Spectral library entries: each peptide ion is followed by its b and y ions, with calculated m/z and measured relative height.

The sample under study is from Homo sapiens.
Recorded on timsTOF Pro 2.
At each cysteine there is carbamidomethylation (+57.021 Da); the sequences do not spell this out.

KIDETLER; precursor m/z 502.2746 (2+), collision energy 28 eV
242.186: 0.34 [b2]
304.162: 0.16 [y2]
357.213: 0.07 [b3]
417.246: 0.05 [y3]
486.256: 0.54 [b4]
518.293: 0.41 [y4]
647.336: 0.69 [y5]
762.363: 1.00 [y6]
829.430: 0.35 [b7]
875.447: 0.86 [y7]

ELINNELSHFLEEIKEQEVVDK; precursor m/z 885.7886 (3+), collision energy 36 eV
243.134: 0.80 [b2]
262.140: 0.44 [y2]
356.218: 0.62 [b3]
460.277: 0.48 [y4]
487.761: 0.79 [y8++]
544.303: 0.20 [y9++]
584.304: 0.35 [b5]
713.346: 0.46 [b6]
720.362: 0.70 [b12++]
729.888: 1.00 [y12++]
846.420: 0.22 [y7]
871.952: 0.49 [y14++]
915.468: 0.45 [y15++]
969.994: 0.30 [b16++]
972.010: 0.26 [y16++]
974.515: 0.21 [y8]
1093.552: 0.57 [y18++]
1148.079: 0.91 [b19++]
1150.574: 0.47 [y19++]
1207.116: 0.33 [y20++]

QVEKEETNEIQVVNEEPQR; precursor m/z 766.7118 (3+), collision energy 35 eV
303.178: 0.03 [y2]
357.177: 0.22 [b3]
386.683: 0.11 [y6++]
400.230: 0.33 [y3]
485.272: 0.20 [b4]
485.751: 0.22 [y8++]
529.273: 0.38 [y4]
544.249: 0.62 [b9++]
549.781: 0.28 [y9++]
600.791: 0.23 [b10++]
606.323: 0.11 [y10++]
614.314: 0.07 [b5]
658.315: 0.19 [y5]
664.820: 0.58 [b11++]
714.354: 0.94 [b12++]
743.357: 0.08 [b6]
763.888: 0.29 [b13++]
772.358: 1.00 [y6]
778.389: 0.11 [y13++]
820.910: 0.32 [b14++]
844.405: 0.19 [b7]
871.427: 0.50 [y7]
885.431: 0.33 [b15++]
949.953: 0.12 [b16++]
958.448: 0.12 [b8]
970.495: 0.06 [y8]
971.479: 0.18 [y16++]
1036.000: 0.26 [y17++]
1087.490: 0.23 [b9]
1098.554: 0.26 [y9]
1200.574: 0.09 [b10]
1211.638: 0.19 [y10]
1328.633: 0.03 [b11]
1427.701: 0.07 [b12]

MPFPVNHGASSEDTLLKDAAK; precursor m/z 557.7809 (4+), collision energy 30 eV
218.150: 0.17 [y2]
229.101: 0.80 [b2]
289.187: 0.90 [y3]
376.169: 0.80 [b3]
404.214: 0.54 [y4]
412.200: 0.46 [b7++]
430.266: 0.73 [y8++]
473.222: 0.13 [b4]
487.779: 0.28 [y9++]
532.309: 0.45 [y5]
552.301: 0.74 [y10++]
563.261: 0.38 [b11++]
595.817: 0.43 [y11++]
627.782: 0.46 [b12++]
639.333: 0.64 [y12++]
645.393: 1.00 [y6]
674.851: 0.35 [y13++]
685.296: 0.45 [b13++]
686.333: 0.48 [b6]
703.362: 0.87 [y14++]
758.477: 0.56 [y7]
771.892: 0.58 [y15++]
823.392: 0.22 [b7]
828.913: 0.71 [y16++]
859.525: 0.37 [y8]
878.447: 0.40 [y17++]
880.413: 0.36 [b8]
926.974: 0.89 [y18++]
974.552: 0.49 [y9]
1000.508: 0.43 [y19++]
1103.594: 0.27 [y10]
1277.658: 0.06 [y12]
1405.717: 0.29 [y14]

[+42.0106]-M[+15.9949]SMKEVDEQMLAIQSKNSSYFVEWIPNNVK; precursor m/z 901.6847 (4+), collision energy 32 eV
286.164: 0.41 [y5++]
500.267: 0.36 [y8++]
549.801: 0.66 [y9++]
571.320: 1.00 [y5]
623.335: 0.36 [y10++]
684.404: 0.59 [y6]
726.314: 0.26 [b12++]
870.483: 0.27 [y7]
890.402: 0.13 [b15++]
956.484: 0.28 [y16++]
999.526: 0.42 [y8]
1011.471: 0.32 [b17++]
1054.987: 0.40 [b18++]
1098.503: 0.30 [b19++]
1098.594: 0.11 [y9]
1180.034: 0.22 [b20++]
1245.663: 0.14 [y10]
1253.569: 0.25 [b21++]
1303.103: 0.29 [b22++]
1367.624: 0.15 [b23++]
1495.758: 0.05 [y12]
1517.206: 0.21 [b25++]

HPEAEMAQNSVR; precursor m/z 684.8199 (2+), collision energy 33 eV
235.119: 0.91 [b2]
564.241: 1.00 [b5]
603.321: 0.43 [y5]
674.358: 0.57 [y6]
695.282: 0.40 [b6]
766.319: 0.30 [b7]
805.398: 0.11 [y7]
894.377: 0.26 [b8]
934.441: 0.28 [y8]
1005.478: 0.43 [y9]
1095.452: 0.32 [b10]
1134.521: 0.38 [y10]
1194.521: 0.79 [b11]
1231.574: 0.24 [y11]

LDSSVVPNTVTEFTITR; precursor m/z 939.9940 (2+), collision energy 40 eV
389.251: 0.40 [y3]
403.182: 0.68 [b4]
502.251: 0.86 [b5]
601.319: 0.55 [b6]
698.372: 0.71 [b7]
812.415: 0.48 [b8]
867.457: 0.14 [y7]
1012.531: 0.58 [b10]
1278.669: 1.00 [y11]
1377.737: 0.41 [y12]